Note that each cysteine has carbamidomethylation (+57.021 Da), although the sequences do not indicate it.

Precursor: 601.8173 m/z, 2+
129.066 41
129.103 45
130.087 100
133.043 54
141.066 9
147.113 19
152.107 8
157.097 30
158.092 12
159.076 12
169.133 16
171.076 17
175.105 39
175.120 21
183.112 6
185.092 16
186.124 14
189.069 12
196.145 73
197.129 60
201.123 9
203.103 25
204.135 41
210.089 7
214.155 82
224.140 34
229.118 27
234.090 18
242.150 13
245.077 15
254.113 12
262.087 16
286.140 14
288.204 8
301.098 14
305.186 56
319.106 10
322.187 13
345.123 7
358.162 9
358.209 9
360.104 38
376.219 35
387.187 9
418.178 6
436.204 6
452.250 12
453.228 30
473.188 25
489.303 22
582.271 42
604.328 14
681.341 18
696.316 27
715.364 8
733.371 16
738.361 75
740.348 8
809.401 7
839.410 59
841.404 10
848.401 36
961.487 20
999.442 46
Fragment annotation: 147.113 is y1+ +K, 204.135 is y2+ +G, 305.186 is y3+ +T, 376.219 is y4+ +A, 489.303 is y5+ +L, 604.328 is y6+ +D, 733.371 is y7+ +E, 848.401 is y8+ +D, 961.487 is y9+ +I, 242.150 is b2+ +QI, 129.103 is y1-H2O+, 130.087 is y1-NH3+, 186.124 is y2-H2O+, 358.209 is y4-H2O+, 715.364 is y7-H2O+, 224.140 is b2-H2O+, 452.250 is b4-H2O+, 453.228 is b4-NH3+, 582.271 is b5-NH3+, 696.316 is b6-H2O+, 809.401 is b7-H2O+, 214.155 is a2+, 358.162 is int(IDE), 360.104 is int(DED), 473.188 is int(IDED)
Suggested sequence: QIIDEDLATGK
Reliability: 99%
Formula: C51H87N13O20
Theoretical neutral mass: 1201.6190 Da
Backbone bonds with an ion: 9 of 10
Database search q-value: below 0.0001
Organism: Proteus mirabilis
Measured neutral mass: 1201.620 Da
Likely interfering peptide: TTCTGVEMFR (2+, m/z 601.27): 175.120 is y1+, 203.103 is b2+, 322.187 is y2+, 681.341 is y5+, 738.361 is y6+, 839.410 is y7+, 999.442 is y8+

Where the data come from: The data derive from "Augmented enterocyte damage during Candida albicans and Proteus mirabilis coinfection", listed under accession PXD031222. The study covers Candida albicans and Proteus mirabilis HI4320. Conditions of this sample: strain: HI4320; medium: KBM cell culture medium; treatment: none (unconditioned medium); time: 5 h. Cleavage enzyme: trypsin. Acquisition instrument: Q Exactive HF.